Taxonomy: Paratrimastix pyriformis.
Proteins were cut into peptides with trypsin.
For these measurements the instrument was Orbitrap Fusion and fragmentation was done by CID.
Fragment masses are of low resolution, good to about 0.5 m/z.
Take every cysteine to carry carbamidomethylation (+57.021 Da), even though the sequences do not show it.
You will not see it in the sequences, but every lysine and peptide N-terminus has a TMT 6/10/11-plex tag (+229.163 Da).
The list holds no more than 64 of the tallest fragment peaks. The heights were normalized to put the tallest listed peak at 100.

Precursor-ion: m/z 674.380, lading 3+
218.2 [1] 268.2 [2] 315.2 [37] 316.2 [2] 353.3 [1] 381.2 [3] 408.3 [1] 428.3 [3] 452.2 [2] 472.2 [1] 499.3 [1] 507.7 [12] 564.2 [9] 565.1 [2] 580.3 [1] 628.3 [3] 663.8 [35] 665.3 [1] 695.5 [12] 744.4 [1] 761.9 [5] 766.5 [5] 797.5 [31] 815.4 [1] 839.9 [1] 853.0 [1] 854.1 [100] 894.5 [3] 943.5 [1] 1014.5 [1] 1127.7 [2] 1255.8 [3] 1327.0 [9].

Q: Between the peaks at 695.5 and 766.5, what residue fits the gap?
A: The residue matching the gap of 71.0 is alanine (A), residue mass 71.0.

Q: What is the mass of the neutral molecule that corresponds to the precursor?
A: The value is 2020.118 Da, the product of (m/z − 1.00728) and 3.

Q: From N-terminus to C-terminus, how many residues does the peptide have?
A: It contains 19 residues.

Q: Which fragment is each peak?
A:
- y2, 218.2
- y3, 315.2
- y4, 428.3
- y7, 695.5
- y8, 766.5
- y9, 894.5
- b9 2+, 507.7
- b10, 1127.7
- b10 2+, 564.2
- b11, 1255.8
- b11 2+, 628.3
- b12, 1327.0
- b12 2+, 663.8
- b14 2+, 761.9
- b16 2+, 854.1
- b15 2+ or b7-H2O, 797.5

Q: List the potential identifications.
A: AAATAEAQALQAPVAIPAQ
Posterior probability: 0.99
Close rivals: none

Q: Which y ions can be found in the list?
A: y2, y3, y4, y7, y8 and y9.

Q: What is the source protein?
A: Phosphatidylserine synthase (PAPYR_789, A0ABQ8UYB4), residues 470 to 488.